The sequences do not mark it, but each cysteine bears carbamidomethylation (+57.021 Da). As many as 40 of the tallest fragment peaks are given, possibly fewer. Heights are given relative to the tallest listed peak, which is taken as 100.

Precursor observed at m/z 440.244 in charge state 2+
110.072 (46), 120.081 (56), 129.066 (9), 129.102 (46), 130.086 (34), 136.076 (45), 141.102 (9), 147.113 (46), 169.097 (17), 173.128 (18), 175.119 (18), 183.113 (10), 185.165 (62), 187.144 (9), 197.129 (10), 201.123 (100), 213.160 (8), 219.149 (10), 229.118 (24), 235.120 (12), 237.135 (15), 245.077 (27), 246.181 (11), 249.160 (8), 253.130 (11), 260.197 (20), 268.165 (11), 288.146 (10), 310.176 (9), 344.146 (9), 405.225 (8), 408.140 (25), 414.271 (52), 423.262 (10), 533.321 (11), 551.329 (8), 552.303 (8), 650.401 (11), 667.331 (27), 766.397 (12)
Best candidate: LVDEYIK - 0.50; else LVDEYLK - 0.50
Leucine and isoleucine cannot be told apart here.
Matched peaks (top candidate): [(147.113, "y1"), (260.197, "y2"), (423.262, "y3"), (552.303, "y4"), (667.331, "y5"), (766.397, "y6"), (213.160, "b2"), (129.102, "y1-H2O"), (130.086, "y1-NH3"), (310.176, "b3-H2O"), (185.165, "a2"), (344.146, "internal VDE"), (408.140, "internal DEY"), (136.076, "immonium Y")]

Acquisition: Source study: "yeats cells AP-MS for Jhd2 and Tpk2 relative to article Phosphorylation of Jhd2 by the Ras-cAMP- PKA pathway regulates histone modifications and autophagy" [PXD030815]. Derived from Saccharomyces cerevisiae. Yeast grown in YPD to OD600 1.0; bead-beater lysis; anti-FLAG or IgG bead pull-down of tagged bait; on-bead reduction, alkylation, trypsin digestion; C18 desalting; nanoLC (PepMap C18, 70 min gradient) on Q Exactive HF, DDA; Proteome Discoverer search with phosphosites. Sample details: material: affinity-purified protein complexes from cell lysate; medium: YPD rich medium; time: grown to OD600 1.0; extract: anti-FLAG or IgG bead affinity purification, on-bead trypsin digest. Proteins were subjected to digestion with trypsin. Acquisition: HCD on Q Exactive HF.